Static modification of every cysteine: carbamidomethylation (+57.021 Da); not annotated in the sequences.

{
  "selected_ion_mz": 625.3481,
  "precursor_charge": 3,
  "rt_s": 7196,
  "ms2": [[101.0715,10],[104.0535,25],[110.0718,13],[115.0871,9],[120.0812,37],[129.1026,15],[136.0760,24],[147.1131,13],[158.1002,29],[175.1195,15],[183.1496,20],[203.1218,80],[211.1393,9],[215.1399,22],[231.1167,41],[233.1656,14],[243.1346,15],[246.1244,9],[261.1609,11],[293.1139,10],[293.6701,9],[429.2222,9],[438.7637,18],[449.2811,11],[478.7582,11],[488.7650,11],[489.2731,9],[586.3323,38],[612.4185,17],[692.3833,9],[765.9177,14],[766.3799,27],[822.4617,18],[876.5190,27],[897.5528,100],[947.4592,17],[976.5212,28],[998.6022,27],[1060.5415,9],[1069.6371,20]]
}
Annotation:
147.11,y1 +K
612.42,y5
897.55,y8 +PTS
449.28,y8^2+
998.60,y9 +T
1069.64,y10 +A
692.38,y13^2+ +ADQ
765.92,y14^2+ +F
822.46,y15^2+ +L
231.12,b2 +MV
129.10,y1-H2O
203.12,a2
233.17,internal LF-CO
261.16,internal LF
101.07,imm. Q
104.05,imm. M
120.08,imm. F
Call: MVLFADQATPTSPIRVK (prob. 0.99)
PTMs: none
Molecular formula: C84H140N22O24S
Precursor error: +5.0 ppm
Matched intensity: 54%
Bonds covered: 8 of 16
Source protein: Filamin-A (FLNA, P21333)
Organism: Homo sapiens
Residues whose order the peaks leave open: M1-V2, A5-Q7, P10-S12, P13-V16

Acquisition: The sample analysed here came from Homo sapiens. Conditions of this sample: material: stimulated saliva; extract: LysC and trypsin digest; method: nano-LC C18 reversed phase, Q Exactive HF, top12 DDA HCD. For these spectra the fragmentation method was HCD.